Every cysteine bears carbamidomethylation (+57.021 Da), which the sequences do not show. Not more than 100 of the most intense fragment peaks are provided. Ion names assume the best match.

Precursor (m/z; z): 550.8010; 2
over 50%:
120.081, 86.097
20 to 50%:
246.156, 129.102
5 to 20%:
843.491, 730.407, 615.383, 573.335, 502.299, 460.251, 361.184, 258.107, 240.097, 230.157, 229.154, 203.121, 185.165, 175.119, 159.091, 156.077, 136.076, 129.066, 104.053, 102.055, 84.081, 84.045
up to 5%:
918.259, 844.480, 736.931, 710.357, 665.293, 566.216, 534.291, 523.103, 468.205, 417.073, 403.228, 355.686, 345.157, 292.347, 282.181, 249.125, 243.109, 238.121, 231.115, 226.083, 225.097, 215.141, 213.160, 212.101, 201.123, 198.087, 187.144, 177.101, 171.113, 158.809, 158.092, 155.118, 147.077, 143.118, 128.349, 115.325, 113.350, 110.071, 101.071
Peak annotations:
mz,ion
175.119,y1
403.228,y3
502.299,y4
615.383,y5
730.407,y6
843.491,y7
258.107,b2
158.092,y1-NH3
240.097,b2-H2O
468.205,b4-H2O
102.055,a1
84.045,immonium E-H2O
86.097,immonium L/I
101.071,immonium Q
Proposed peptide: EQIDIVLDR 0.99
PTMs: none; Mass error: +0.1 ppm; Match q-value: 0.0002; Order not fixed by the main ion series: E1-Q2, L7-D8

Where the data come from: This one is from Nematostella vectensis. The protein sample was treated with trypsin for digestion. Spectra were acquired on Q Exactive. Peaks come from MaxQuant's processed lists, in which most multiply charged fragments are given as 1+.